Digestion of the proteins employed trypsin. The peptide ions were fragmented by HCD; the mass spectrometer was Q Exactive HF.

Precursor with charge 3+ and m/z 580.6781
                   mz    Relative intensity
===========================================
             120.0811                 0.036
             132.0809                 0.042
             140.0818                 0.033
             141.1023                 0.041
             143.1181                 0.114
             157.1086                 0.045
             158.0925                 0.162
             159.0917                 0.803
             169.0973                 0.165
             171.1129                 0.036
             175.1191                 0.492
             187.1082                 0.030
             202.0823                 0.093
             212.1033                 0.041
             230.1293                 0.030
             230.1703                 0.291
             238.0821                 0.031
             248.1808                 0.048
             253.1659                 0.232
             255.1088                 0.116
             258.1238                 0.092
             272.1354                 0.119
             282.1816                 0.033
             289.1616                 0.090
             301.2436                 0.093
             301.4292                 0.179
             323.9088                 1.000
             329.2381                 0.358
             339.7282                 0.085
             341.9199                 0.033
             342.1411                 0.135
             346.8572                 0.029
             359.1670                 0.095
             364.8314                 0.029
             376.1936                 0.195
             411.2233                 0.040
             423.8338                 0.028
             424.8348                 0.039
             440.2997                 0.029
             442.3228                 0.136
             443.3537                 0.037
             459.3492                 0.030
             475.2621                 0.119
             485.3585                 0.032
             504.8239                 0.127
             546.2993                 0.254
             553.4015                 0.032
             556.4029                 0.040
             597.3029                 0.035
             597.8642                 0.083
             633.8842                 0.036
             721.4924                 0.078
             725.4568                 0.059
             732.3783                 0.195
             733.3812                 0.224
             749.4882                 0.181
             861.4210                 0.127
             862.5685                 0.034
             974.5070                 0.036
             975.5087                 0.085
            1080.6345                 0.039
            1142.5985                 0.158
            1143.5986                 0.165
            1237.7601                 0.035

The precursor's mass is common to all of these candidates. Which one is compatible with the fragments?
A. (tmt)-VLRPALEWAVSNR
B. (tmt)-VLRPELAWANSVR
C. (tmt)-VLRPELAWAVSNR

The answer is (tmt)-VLRPALEWAVSNR, option A. Compare the matched b and y ions: 14 for A, 9 for B and 11 for C.

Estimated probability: 0.99
Identified fragments:
141.1023 PA-CO internal
143.1181 AV-CO internal
157.1086 y1-H2O+
158.0925 y1-NH3+
159.0917 immonium W
169.0973 PA internal
171.1129 AV internal
175.1191 y1+
187.1082 VS internal
202.0823 SN internal
230.1293 WA-CO internal
230.1703 whole tag
258.1238 WA internal
272.1354 y2-NH3+
282.1816 PAL internal
289.1616 y2+
301.2436 a1+
329.2381 b1+
339.7282 b4-NH3++
359.1670 y3-NH3+
376.1936 y3+
411.2233 PALE internal
440.2997 b6++
442.3228 b2+
475.2621 y4+
504.8239 b7++
546.2993 y5+
597.3029 PALEW internal
597.8642 b8++
732.3783 y6+
749.4882 b5-NH3+
861.4210 y7+
862.5685 b6-NH3+
974.5070 y8+
1142.5985 y10+
1143.5986 y10+ isotope